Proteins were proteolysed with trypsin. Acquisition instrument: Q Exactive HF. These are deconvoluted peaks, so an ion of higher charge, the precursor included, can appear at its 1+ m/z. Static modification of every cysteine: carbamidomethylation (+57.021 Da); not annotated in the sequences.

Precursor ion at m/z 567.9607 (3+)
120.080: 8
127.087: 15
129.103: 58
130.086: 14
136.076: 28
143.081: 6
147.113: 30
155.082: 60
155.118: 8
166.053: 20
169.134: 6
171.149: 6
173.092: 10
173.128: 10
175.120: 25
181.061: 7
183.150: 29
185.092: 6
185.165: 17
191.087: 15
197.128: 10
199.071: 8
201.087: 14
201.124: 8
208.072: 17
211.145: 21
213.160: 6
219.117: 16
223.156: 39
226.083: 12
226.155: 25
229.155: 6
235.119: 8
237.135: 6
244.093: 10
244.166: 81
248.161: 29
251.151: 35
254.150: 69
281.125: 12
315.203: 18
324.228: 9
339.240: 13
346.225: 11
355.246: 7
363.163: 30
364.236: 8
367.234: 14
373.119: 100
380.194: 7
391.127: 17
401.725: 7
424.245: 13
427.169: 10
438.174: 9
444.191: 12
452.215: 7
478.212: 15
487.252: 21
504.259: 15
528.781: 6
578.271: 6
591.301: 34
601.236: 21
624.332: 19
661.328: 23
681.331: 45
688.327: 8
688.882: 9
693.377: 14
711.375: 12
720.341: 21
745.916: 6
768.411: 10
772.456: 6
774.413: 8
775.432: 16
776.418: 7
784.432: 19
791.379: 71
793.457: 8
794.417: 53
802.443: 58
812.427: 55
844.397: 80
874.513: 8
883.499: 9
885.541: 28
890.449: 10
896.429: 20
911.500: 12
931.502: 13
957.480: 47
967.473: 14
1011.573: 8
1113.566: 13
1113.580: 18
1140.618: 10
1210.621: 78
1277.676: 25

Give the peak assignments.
[(791.379, "y7+"), (129.103, "y1-H2O+"), (812.427, "b8+"), (794.417, "b8-H2O+"), (591.301, "y5+"), (147.113, "y1+"), (248.161, "y2+"), (720.341, "y6+"), (784.432, "a8+"), (478.212, "y4+"), (130.086, "y1-NH3+"), (911.500, "b9+"), (711.375, "b7+"), (173.092, "y3-H2O++"), (890.449, "y8+"), (883.499, "a9+"), (355.246, "b3+"), (171.149, "a2+")]

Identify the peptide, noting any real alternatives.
{"VVRPDGSTVAELDDTK": 0.99}

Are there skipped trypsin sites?
There are none.

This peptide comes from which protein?
Prolyl endopeptidase (SRIMR7_18080, A0ABY3Z171), residues 205 to 220.

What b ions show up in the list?
b3, b7, b8 and b9.